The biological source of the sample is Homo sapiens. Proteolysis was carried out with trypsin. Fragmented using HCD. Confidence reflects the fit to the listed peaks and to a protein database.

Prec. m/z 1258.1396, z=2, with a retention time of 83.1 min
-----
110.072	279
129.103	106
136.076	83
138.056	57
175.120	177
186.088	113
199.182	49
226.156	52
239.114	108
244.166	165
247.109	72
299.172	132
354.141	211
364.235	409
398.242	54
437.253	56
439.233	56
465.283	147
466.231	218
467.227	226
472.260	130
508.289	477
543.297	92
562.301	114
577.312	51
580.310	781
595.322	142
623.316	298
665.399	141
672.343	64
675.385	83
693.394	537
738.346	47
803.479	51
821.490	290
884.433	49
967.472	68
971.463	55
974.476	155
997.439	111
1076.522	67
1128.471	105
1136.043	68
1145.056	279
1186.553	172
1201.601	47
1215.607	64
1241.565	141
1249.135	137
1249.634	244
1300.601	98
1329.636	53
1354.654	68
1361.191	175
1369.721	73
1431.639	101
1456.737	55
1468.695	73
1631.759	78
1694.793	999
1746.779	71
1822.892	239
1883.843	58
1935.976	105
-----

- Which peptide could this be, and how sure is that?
  IIHTDIKPENILMC[Carbamidomethyl]VDDAYVR
Match confidence: 0.99
Could also be: none

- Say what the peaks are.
  y1 175.120; y3 437.253; y4 508.289; y5 623.316; y6 738.346; y8 997.439; y10 1241.565; y11 1354.654; y12 1468.695; y14 1694.793; y15 1822.892; y16 1935.976; y18++ 1076.522; y19++ 1145.056; y20++ 1201.601; b3 364.235; b4 465.283; b5 580.310; b6 693.394; b7 821.490; y19-H2O++ 1136.043; b5-H2O 562.301; b6-H2O 675.385; b7-H2O 803.479; a2 199.182; a6 665.399; parent-H2O++ 1249.135; parent-NH3++ 1249.634; KP internal 226.156; HT internal 239.114; HTD internal 354.141; IHTD internal 467.227; NILM internal 472.260; imm H 110.072; imm Y 136.076